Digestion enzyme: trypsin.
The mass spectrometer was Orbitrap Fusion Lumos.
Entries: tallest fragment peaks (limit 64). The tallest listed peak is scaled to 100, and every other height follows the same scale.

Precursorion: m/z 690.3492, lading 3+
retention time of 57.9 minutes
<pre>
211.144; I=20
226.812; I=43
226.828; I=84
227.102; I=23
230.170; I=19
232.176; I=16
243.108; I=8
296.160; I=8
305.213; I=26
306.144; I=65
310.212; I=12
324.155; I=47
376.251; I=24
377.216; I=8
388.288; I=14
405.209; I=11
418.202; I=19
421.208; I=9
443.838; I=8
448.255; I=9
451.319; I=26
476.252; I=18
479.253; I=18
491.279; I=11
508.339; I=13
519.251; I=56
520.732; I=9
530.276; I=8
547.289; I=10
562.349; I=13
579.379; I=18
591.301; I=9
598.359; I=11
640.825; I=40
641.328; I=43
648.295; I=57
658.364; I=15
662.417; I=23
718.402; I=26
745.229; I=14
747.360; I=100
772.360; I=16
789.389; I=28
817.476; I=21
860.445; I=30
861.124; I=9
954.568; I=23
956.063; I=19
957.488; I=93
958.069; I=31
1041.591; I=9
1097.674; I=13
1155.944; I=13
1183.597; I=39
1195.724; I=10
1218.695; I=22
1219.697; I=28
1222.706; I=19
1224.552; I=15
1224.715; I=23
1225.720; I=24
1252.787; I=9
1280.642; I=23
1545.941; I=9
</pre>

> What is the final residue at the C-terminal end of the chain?
Arginine, i.e. R.

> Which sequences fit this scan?
TGFVAANQPPEPIVETGADR - confident

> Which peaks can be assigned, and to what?
211.144  PI internal
227.102  PE internal
243.108  NQ internal
306.144  b3
310.212  PIV internal
324.155  PPE internal
377.216  a4
405.209  b4
418.202  y4
421.208  PPEP internal
448.255  a5
476.252  b5
479.253  y9^2
519.251  y5
547.289  b6
640.825  y12^2
641.328  y12^2+i
648.295  y6
747.360  y7
772.360  b8-NH3
789.389  b8
860.445  y8
957.488  y9
1183.597  y11
1280.642  y12

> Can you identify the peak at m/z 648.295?
m/z 648.295 represents y6, namely the last 6 residues (ETGADR), charge 1+.

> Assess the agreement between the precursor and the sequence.
We calculate m/z 690.3481, so the error is +1.6 ppm.